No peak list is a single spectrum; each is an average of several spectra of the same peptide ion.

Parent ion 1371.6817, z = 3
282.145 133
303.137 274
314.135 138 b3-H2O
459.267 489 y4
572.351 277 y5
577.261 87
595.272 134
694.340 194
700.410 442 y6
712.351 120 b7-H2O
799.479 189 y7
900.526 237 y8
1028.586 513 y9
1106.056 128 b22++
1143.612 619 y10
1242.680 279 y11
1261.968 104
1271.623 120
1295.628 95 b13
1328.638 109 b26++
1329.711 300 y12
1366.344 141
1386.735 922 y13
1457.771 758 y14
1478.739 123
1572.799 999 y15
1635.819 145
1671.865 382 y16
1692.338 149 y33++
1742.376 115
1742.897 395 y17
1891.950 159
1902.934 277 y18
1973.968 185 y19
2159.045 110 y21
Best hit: ETTPTTVNGGTVHFKGEVVNAAC[Carbamidomethyl]AVDAGSVDQTVQLGQVR [high]
Elemental formula: C173H282N52O62S; Explained intensity: 82%; Cleavages seen: 19 of 39; Order not shown by the fragments: E1-V7, N8-H13, F14-V19, N20-A21, G37-R40

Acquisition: Species: Escherichia coli. Ions fragmented via HCD.